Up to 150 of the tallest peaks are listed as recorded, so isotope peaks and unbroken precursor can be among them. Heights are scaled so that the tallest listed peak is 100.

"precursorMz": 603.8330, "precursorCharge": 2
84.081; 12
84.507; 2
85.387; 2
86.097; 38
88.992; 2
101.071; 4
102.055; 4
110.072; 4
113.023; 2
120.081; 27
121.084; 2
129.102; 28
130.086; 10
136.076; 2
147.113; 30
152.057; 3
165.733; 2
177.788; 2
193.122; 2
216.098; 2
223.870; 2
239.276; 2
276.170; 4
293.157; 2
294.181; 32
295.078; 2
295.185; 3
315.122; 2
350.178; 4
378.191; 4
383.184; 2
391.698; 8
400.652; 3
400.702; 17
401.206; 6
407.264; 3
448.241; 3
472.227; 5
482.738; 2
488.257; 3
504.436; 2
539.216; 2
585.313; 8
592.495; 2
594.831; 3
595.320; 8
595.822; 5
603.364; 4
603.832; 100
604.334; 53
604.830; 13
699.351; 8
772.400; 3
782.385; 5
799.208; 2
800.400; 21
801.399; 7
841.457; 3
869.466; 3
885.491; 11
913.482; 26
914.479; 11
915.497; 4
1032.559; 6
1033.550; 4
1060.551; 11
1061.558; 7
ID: RSNNINTLFK
Probability: 98%
Modifications: none | Chemical formula: C52H87N17O16 | Calculated mass: 1205.6517 Da | Matched intensity: 87% | Taxon: Homo sapiens | Measured neutral mass: 1205.651 Da | Stretches of unproven order: R1-N4
Interpreted peaks:
- 603.832: parent^2
- 604.334: parent^2 13C
- 86.097: immonium L/I
- 294.181: y2
- 147.113: y1
- 129.102: y1-H2O
- 120.081: immonium F
- 913.482: b8
- 800.400: b7
- 400.702: b7^2
- 604.830: parent^2 13C2
- 84.081: immonium K-NH3
- 1060.551: b9
- 914.479: b8 13C
- 885.491: a8
- 130.086: y1-NH3
- 595.320: parent-NH3^2
- 391.698: b7-H2O^2
- 585.313: b5
- 699.351: b6
- 801.399: b7 13C
- 1061.558: b9 13C
- 1032.559: a9
- 401.206: b7^2 13C
- 782.385: b7-H2O
- 472.227: b4
- 595.822: parent-NH3^2 13C
- 276.170: y2-H2O
- 350.178: b6^2
- 407.264: y3
- 594.831: parent-H2O^2
- 772.400: a7
- 448.241: b8-H2O^2
- 295.185: y2 13C
- 216.098: int NT
- 293.157: b5^2
- 121.084: immonium F 13C

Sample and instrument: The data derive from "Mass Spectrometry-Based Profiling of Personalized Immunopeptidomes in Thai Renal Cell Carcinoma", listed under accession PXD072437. Species of origin: Homo sapiens. Sample conditions: material: kidney tumour tissue; clinical group: renal cell carcinoma; extract: HLA class I immunopeptides (W6/32 immunoprecipitation); fraction: 2. The peptides were not produced by a protease digestion step. Which instrument? Q Exactive HF.